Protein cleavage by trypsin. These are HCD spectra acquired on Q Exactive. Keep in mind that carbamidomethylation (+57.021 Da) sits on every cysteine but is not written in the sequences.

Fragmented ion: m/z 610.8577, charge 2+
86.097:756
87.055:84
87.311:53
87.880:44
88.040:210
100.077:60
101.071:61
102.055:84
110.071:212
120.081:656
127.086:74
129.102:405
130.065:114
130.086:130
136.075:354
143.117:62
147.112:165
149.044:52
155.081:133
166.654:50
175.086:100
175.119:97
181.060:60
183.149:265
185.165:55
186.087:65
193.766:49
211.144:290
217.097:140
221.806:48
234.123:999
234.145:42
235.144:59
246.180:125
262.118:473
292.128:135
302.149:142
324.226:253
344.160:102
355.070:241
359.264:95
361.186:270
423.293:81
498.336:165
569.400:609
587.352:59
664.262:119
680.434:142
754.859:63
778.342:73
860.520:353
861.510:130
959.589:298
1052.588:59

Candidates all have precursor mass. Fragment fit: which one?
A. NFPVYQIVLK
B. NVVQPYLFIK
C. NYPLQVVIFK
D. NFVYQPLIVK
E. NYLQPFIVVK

Select D (NFVYQPLIVK).

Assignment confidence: 99%
Fragment matches: 86.10 is immonium L/I, 87.06 is a1, 101.07 is immonium Q, 120.08 is immonium F, 129.10 is y1-H2O, 130.09 is y1-NH3, 136.08 is immonium Y, 147.11 is y1, 183.15 is int PL-CO, 211.14 is int PL, 234.12 is a2, 246.18 is y2, 262.12 is b2, 292.13 is int YQ, 324.23 is int PLI, 344.16 is b3-NH3, 359.26 is y3, 361.19 is b3, 423.29 is int PLIV, 569.40 is y5, 680.43 is y6-NH3, 860.52 is y7, 959.59 is y8